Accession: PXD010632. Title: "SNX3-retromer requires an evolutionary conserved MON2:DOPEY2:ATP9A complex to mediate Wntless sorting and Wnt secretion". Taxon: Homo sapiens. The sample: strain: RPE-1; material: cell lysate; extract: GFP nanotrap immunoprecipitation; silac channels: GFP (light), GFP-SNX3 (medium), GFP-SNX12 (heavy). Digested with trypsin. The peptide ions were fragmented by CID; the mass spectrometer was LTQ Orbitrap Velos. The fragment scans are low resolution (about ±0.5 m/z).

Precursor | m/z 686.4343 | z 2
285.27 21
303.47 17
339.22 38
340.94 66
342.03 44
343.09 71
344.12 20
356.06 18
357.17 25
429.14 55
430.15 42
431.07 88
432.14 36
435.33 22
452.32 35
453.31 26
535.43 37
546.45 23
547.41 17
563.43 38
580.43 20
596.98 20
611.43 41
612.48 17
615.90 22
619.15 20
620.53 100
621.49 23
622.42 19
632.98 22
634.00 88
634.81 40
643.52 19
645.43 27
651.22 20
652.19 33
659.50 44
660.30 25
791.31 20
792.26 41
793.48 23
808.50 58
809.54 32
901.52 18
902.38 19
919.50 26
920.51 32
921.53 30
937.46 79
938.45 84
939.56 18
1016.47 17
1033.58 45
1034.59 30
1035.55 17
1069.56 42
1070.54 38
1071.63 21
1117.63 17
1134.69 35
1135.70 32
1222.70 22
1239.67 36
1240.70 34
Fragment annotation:
b3-H2O: 285.27
y3: 339.22
b4: 435.33
y4: 452.32
y9(2+): 535.43
b5-H2O: 546.45
y5: 580.43
b11(2+) or y11-H2O(2+): 611.43
y11(2+): 620.53
y7: 808.50
y7 13C: 809.54
y8-H2O: 919.50
b8: 920.51
y8: 937.46
b9: 1033.58
b9 13C: 1034.59
y9: 1069.56
b10-NH3: 1117.63
b10: 1134.69
b10 13C: 1135.70
y11-NH3: 1222.70
y11: 1239.67
y11 13C: 1240.70
Plausible peptides:
1) K(+4)GIK(+4)EEVQLTSK(+4) (almost certain)
Elemental formula: C59H94[2H]12N16O20
Calculated mass: 1370.8523 Da
Mass error: +1.3 ppm
Intensity explained: 39%
Bond coverage: 8 of 11
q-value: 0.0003
Precursor neutral mass: 1370.854 Da